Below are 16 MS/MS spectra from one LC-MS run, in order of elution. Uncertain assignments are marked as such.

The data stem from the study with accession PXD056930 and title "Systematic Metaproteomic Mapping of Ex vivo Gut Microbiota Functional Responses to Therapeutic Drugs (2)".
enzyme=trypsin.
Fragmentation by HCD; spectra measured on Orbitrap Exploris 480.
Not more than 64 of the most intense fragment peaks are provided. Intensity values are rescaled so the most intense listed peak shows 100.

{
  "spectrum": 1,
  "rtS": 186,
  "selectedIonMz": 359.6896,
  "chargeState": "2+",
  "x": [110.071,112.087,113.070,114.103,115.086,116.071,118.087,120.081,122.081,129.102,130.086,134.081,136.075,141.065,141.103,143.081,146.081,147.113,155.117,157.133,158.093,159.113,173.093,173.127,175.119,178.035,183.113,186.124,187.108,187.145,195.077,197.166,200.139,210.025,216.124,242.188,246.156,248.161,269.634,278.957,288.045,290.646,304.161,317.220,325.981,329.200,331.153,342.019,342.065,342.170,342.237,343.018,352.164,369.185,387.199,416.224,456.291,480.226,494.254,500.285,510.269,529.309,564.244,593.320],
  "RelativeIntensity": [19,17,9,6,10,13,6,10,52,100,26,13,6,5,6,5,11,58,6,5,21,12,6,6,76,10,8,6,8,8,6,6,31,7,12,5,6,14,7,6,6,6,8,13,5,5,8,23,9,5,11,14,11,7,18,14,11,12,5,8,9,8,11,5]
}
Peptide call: no reliable match

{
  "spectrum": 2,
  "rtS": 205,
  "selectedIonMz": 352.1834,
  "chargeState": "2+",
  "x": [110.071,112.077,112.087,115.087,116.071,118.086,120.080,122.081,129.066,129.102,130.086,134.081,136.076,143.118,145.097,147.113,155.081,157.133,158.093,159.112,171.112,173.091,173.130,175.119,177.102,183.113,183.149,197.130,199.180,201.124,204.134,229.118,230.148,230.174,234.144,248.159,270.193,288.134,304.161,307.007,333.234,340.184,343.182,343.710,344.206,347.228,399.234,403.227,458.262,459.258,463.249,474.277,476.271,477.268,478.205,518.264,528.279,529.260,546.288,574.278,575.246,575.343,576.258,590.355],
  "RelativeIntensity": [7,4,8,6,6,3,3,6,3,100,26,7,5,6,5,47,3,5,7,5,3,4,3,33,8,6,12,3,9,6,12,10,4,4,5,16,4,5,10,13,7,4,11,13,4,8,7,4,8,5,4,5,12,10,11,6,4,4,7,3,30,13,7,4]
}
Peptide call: no reliable match

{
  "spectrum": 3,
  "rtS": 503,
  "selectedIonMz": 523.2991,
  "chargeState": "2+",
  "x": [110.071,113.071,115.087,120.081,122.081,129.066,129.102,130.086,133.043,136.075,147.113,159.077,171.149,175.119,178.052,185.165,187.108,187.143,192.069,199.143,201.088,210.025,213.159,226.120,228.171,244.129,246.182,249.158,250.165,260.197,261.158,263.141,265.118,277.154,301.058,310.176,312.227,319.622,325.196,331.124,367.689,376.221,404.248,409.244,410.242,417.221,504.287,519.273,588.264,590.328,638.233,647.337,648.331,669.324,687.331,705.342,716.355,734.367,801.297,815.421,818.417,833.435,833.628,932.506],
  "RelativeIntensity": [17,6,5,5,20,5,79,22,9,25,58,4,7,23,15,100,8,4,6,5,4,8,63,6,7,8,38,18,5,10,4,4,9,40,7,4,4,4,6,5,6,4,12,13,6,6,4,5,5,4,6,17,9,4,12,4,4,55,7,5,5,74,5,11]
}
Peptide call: IVVSGADKEK - 0.95
PTMs: none
Formula: C45H80N12O16
Error: +2.0 ppm
Residues the ladder does not order: G5-A6, K8-E9
Fragment assignments:
* 185.165 = a(2)
* 129.102 = y(1)-H2O
* 833.435 = y(8)
* 213.159 = b(2)
* 147.113 = y(1)
* 734.367 = y(7)
* 130.086 = y(1)-NH3
* 647.337 = y(6)
* 404.248 = y(3)
* 932.506 = y(9)
* 187.108 = int VS
* 244.129 = int DK
* 171.149 = int VV-CO
* 417.221 = y(8)++
* 367.689 = y(7)++
* 815.421 = y(8)-H2O
* 199.143 = int VV
* 331.124 = int SGAD
* 519.273 = y(4)
* 129.066 = int GA
* 716.355 = y(7)-H2O
* 312.227 = b(3)

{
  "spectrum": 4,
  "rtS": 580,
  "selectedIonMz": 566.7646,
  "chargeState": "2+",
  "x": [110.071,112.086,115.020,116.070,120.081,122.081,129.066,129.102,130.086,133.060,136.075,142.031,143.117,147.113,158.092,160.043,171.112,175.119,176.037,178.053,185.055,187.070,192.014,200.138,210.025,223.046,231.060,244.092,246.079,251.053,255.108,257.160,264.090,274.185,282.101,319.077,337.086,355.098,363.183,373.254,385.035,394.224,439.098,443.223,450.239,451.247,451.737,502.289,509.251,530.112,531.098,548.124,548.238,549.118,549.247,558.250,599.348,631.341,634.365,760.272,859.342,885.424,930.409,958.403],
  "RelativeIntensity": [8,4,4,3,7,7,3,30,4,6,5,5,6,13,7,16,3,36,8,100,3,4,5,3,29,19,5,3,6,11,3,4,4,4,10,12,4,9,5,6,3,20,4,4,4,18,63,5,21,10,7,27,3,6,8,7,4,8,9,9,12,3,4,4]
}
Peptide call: DDDREEVVR - 0.99
PTMs: none
Formula: C44H73N15O20
Error: -0.9 ppm
Residues the ladder does not order: none
Fragment assignments:
* 451.737 = y(7)++
* 175.119 = y(1)
* 509.251 = y(8)++
* 394.224 = y(6)++
* 859.342 = b(7)
* 760.272 = b(6)
* 631.341 = y(5)
* 558.250 = parent-NH3++
* 158.092 = y(1)-NH3
* 373.254 = y(3)
* 231.060 = b(2)
* 958.403 = b(8)
* 930.409 = a(8)
* 257.160 = y(2)-NH3
* 443.223 = y(7)-NH3++
* 112.086 = imm(R-NH3)
* 274.185 = y(2)

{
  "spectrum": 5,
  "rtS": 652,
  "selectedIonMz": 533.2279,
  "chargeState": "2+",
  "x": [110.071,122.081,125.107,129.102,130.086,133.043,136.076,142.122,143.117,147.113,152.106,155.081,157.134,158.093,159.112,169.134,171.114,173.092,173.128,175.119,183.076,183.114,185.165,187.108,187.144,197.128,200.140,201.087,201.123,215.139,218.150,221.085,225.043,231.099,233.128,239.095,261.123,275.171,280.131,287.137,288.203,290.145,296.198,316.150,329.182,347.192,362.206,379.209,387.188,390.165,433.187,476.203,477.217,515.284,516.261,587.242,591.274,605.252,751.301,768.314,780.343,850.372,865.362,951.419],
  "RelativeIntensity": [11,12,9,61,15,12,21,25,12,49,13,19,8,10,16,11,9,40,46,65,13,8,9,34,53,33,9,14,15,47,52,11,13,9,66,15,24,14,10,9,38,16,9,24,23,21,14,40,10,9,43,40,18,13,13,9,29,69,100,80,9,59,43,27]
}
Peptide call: EAPYEGEDR - 0.95
PTMs: none
Formula: C44H64N12O19
Error: +0.2 ppm
Residues the ladder does not order: E1-A2, G6-E7
Fragment assignments:
* 768.314 = y(6)
* 605.252 = y(5)
* 175.119 = y(1)
* 433.187 = y(7)++
* 865.362 = y(7)
* 173.092 = a(2)
* 476.203 = y(4)
* 136.076 = imm(Y)
* 290.145 = y(2)
* 201.087 = b(2)
* 183.076 = b(2)-H2O
* 280.131 = b(3)-H2O
* 158.093 = y(1)-NH3
* 390.165 = int PYE
* 587.242 = y(5)-H2O
Probable co-eluting peptide: LTVC[Carbamidomethyl]DNSGAK (2+, m/z 532.75): y(1) 147.113, b(2) 215.139, y(2) 218.150, y(3) 275.171, y(6) 591.274, y(7) 751.301, y(8) 850.372, y(9) 951.419

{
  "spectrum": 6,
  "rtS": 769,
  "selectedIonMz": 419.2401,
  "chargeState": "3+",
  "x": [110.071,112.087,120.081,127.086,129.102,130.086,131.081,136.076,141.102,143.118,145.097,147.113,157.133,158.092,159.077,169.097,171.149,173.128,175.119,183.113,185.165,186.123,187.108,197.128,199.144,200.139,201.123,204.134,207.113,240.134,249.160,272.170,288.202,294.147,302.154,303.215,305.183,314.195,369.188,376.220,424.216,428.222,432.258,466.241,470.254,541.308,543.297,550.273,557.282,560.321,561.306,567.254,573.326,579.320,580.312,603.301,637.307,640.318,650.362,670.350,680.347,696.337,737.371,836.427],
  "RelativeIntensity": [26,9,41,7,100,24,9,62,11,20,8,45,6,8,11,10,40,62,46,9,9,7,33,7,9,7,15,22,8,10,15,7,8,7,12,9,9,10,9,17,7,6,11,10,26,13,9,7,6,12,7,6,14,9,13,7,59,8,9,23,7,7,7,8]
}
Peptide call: IVRGDEPIATGK - 0.95
PTMs: none
Formula: C54H94N16O18
Error: +4.2 ppm
Residues the ladder does not order: I1-D5, P7-I8
Fragment assignments:
* 129.102 = y(1)-H2O
* 147.113 = y(1)
* 187.108 = y(2)-NH3
* 130.086 = y(1)-NH3
* 670.350 = b(6)
* 204.134 = y(2)
* 376.220 = y(4)
* 541.308 = b(5)
* 305.183 = y(3)
* 112.087 = imm(R-NH3)
* 185.165 = a(2)
* 186.123 = y(2)-H2O

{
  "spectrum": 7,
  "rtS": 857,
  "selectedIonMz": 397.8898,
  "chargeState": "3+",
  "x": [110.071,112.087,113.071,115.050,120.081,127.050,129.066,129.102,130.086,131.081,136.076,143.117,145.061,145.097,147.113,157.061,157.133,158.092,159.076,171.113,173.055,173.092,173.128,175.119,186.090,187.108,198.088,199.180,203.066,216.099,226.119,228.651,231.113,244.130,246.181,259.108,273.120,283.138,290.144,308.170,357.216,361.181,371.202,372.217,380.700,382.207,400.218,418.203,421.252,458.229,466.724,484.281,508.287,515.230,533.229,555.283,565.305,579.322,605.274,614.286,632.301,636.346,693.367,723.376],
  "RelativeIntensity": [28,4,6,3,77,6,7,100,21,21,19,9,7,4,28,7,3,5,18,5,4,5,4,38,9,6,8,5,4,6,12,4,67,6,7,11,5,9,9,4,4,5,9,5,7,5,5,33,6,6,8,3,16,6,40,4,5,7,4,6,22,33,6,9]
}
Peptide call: not identified

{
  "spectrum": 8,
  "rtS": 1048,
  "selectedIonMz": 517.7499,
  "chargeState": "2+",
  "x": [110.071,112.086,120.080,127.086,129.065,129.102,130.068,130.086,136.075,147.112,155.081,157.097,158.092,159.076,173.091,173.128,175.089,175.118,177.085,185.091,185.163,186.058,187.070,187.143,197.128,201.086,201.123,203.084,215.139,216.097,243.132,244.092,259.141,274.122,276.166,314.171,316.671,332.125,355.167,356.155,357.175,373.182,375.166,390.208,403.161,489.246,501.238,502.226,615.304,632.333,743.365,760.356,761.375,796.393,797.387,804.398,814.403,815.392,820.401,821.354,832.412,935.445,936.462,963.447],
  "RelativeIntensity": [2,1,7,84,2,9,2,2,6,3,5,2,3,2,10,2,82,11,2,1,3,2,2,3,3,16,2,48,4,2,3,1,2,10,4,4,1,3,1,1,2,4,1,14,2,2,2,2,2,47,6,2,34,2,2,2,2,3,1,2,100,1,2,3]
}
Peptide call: AMAELENTR - 0.98
PTMs: none
Formula: C41H71N13O16S
Error: -1.0 ppm
Residues the ladder does not order: L5-E6
Fragment assignments:
* 832.412 = y(7)
* 175.089 = a(2)
* 203.084 = b(2)
* 632.333 = y(5)
* 761.375 = y(6)
* 201.086 = int AE
* 390.208 = y(3)
* 175.118 = y(1)
* 274.122 = b(3)
* 173.091 = int AE-CO
* 743.365 = y(6)-H2O
* 215.139 = int EL-CO
* 373.182 = y(3)-NH3
* 314.171 = int AEL
* 276.166 = y(2)
* 963.447 = y(8)
* 815.392 = y(7)-NH3
* 243.132 = int EL
* 332.125 = int MAE
* 158.092 = y(1)-NH3
* 814.403 = y(7)-H2O
* 259.141 = y(2)-NH3
* 403.161 = b(4)
* 501.238 = y(4)-H2O
* 502.226 = y(4)-NH3
* 216.097 = int NT
* 357.175 = int LEN
* 615.304 = y(5)-NH3
* 244.092 = int EN
* 112.086 = imm(R-NH3)
* 316.671 = y(5)++
* 375.166 = a(4)

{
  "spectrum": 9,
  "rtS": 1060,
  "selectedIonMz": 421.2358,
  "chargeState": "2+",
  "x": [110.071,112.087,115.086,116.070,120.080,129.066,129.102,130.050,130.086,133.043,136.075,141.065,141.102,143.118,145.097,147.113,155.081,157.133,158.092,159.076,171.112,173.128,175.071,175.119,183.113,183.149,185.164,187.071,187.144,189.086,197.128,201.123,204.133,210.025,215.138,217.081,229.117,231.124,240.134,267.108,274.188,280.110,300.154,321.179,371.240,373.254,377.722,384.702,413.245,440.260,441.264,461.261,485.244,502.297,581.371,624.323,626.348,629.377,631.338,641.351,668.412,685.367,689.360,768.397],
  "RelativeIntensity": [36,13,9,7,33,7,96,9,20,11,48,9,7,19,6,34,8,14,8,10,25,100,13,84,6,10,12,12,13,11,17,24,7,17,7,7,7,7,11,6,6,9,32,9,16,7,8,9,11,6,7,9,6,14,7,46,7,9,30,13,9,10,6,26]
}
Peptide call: no confident match
Some peaks fit a peptide that may have been co-isolated: LGELADSEEEKKHEEVVR (5+, m/z 420.21): b(2) 171.112, y(1) 175.119, y(2) 274.188, b(3) 300.154, y(3) 373.254, y(4) 502.297, y(5) 631.338, y(6) 768.397

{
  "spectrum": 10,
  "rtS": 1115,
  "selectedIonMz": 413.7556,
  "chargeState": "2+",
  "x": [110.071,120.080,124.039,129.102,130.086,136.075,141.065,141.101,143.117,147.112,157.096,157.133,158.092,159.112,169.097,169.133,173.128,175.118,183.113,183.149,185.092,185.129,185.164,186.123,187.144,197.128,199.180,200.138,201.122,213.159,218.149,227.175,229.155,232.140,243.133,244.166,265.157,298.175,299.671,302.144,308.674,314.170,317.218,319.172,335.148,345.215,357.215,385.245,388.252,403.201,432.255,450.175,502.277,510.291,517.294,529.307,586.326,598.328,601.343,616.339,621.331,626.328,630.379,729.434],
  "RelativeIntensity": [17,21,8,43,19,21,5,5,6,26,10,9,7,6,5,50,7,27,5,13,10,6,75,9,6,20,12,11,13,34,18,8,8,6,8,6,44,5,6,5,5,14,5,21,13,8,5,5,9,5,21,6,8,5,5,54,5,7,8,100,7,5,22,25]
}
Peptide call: IVPAEVAK - 0.85
PTMs: none
Formula: C38H67N9O11
Error: +0.8 ppm
Residues the ladder does not order: A4-E5
Fragment assignments:
* 185.164 = a(2)
* 129.102 = y(1)-H2O
* 213.159 = b(2)
* 147.112 = y(1)
* 130.086 = y(1)-NH3
* 218.149 = y(2)
* 201.122 = y(2)-NH3
* 200.138 = y(2)-H2O
* 317.218 = y(3)
* 517.294 = y(5)
* 510.291 = b(5)
* 357.215 = y(7)++

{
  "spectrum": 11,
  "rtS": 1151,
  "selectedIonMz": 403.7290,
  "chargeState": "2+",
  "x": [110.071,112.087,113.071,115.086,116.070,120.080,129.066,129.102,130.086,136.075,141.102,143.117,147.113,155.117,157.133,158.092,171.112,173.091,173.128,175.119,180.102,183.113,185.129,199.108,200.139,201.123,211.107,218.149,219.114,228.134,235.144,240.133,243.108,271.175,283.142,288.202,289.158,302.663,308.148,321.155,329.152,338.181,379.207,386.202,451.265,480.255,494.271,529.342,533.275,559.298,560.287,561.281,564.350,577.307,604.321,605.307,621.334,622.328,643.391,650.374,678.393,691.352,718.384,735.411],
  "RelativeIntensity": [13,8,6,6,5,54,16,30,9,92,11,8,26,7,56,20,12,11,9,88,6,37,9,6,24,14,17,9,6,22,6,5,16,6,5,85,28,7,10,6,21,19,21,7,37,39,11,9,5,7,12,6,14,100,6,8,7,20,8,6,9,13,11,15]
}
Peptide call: AGNIIYR - 0.70 or AGNILYR - 0.20
The I/L forms fit the peaks equally well.
Fragment assignments (best match):
* 136.075 = imm(Y)
* 175.119 = y(1)
* 451.265 = y(3)
* 158.092 = y(1)-NH3
* 338.181 = y(2)
* 129.066 = b(2)
* 243.108 = b(3)
* 735.411 = y(6)
* 564.350 = y(4)
* 718.384 = y(6)-NH3
* 678.393 = y(5)
* 112.087 = imm(R-NH3)
* 321.155 = y(2)-NH3

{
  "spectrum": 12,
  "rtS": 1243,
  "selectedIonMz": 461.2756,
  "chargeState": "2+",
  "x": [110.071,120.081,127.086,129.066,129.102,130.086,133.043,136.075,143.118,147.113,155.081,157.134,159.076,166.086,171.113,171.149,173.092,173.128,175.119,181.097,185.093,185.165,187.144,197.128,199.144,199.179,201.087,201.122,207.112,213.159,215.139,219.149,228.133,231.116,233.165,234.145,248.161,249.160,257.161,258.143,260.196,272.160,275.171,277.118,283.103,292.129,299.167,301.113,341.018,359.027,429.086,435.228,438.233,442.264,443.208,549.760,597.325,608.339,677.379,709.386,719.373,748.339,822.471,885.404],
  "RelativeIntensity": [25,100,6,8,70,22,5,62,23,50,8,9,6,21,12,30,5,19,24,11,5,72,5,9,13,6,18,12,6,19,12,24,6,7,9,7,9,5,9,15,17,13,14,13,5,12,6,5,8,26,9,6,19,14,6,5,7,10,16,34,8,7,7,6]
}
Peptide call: VLTGIYQK - 0.95
PTMs: none
Formula: C43H72N10O12
Error: +3.8 ppm
Residues the ladder does not order: G4-I5
Fragment assignments:
* 185.165 = a(2)
* 129.102 = y(1)-H2O
* 136.075 = imm(Y)
* 147.113 = y(1)
* 709.386 = y(6)
* 130.086 = y(1)-NH3
* 213.159 = b(2)
* 438.233 = y(3)
* 258.143 = y(2)-NH3
* 275.171 = y(2)
* 272.160 = int LTG
* 608.339 = y(5)
* 257.161 = y(2)-H2O
* 822.471 = y(7)

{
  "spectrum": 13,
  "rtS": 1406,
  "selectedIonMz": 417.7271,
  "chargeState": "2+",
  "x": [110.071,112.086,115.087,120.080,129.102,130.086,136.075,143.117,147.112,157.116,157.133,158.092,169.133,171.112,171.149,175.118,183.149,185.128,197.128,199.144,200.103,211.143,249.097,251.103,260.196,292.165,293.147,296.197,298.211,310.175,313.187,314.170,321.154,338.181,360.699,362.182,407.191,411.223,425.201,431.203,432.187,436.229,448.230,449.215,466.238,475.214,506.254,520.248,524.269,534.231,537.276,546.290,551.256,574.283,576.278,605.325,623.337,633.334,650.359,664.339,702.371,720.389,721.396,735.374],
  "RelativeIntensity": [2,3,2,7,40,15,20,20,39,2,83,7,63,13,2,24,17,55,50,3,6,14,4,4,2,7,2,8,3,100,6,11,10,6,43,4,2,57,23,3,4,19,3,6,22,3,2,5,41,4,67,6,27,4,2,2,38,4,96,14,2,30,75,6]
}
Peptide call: VALDFGGR - 0.90
PTMs: none
Formula: C37H59N11O11
Error: +0.1 ppm
Residues the ladder does not order: none
Fragment assignments:
* 551.256 = y(5)
* 175.118 = y(1)
* 143.117 = a(2)
* 436.229 = y(4)
* 664.339 = y(6)
* 171.112 = b(2)
* 158.092 = y(1)-NH3
* 120.080 = imm(F)
* 735.374 = y(7)
* 546.290 = b(5)
* 534.231 = y(5)-NH3
* 112.086 = imm(R-NH3)

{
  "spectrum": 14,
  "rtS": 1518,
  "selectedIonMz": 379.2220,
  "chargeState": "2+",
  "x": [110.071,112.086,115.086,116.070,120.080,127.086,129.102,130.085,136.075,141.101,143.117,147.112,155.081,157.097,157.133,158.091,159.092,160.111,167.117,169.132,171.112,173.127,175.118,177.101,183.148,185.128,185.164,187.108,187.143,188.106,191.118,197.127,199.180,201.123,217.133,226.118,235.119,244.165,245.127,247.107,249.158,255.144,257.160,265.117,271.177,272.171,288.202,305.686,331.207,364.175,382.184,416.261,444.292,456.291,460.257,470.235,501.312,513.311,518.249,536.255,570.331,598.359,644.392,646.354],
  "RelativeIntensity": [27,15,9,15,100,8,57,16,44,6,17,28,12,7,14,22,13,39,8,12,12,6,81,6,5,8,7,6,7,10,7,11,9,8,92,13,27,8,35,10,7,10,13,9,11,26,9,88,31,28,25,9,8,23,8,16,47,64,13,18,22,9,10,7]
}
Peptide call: none found

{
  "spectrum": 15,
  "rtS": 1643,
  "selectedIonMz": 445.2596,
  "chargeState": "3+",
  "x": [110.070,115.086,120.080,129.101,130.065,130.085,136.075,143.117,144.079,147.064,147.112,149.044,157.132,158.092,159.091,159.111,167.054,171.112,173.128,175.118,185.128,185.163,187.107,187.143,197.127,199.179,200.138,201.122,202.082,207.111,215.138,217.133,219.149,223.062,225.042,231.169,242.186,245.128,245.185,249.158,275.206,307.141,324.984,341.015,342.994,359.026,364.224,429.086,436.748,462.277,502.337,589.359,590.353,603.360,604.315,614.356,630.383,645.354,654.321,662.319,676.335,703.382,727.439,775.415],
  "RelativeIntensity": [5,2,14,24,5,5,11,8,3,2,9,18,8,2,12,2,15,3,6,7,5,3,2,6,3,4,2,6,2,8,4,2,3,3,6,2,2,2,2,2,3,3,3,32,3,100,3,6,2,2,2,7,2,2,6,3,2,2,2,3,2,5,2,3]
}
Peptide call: unknown

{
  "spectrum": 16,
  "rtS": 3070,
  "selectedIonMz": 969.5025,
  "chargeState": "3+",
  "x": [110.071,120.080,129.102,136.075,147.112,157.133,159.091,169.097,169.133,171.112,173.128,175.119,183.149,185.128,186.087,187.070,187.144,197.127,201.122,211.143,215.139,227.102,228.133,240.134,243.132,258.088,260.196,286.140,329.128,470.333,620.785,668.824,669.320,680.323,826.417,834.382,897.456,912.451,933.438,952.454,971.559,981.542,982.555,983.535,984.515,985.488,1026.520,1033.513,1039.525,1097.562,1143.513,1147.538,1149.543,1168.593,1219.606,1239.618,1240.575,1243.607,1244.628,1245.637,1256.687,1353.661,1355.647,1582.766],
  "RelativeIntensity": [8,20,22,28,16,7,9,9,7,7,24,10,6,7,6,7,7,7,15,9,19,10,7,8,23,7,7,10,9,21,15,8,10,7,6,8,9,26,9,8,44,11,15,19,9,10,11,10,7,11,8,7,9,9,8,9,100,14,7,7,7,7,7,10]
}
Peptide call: not identified